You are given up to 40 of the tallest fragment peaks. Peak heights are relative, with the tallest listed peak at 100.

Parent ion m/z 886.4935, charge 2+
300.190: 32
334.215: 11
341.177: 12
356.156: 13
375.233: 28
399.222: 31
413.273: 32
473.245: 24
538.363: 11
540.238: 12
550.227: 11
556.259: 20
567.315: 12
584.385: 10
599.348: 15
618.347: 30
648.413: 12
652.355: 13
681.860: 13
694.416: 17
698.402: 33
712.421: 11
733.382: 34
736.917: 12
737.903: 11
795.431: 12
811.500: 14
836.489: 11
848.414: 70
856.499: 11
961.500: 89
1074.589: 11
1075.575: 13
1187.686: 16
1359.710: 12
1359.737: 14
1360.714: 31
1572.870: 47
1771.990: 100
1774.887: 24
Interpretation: TVVLGDLLIDDKDTVR
Conf.: confident
Other possibilities: none
Formula: C77H134N20O27
Calculated mass: 1770.9727 Da
Error: -0.2 ppm
Intensity explained: 48%
Bond coverage: 9 of 15
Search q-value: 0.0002
Protein match: 5'(3')-deoxyribonucleotidase, cytosolic type (NT5C, Q8TCD5)
Observed mass: 1770.972 Da
Residues whose order the peaks leave open: T1-V3, G5-D6, K12-D13, T14-R16
Matched peaks: 300.19: b3 | 375.23: y3 | 399.22: internal LGDL | 413.27: b4 | 567.32: b6-H2O | 618.35: y5 | 698.40: b7 | 733.38: y6 | 811.50: b8 | 848.41: y7 | 961.50: y8 | 1074.59: y9 | 1187.69: y10 | 1359.71: y12

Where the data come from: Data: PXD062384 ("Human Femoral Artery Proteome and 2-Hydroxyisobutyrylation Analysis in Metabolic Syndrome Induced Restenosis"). The sample originates from Homo sapiens. Digestion: trypsin. Tandem mass spectra were obtained on timsTOF Pro. Processing: isotope clusters collapsed and converted to charge 1; other peaks left as measured.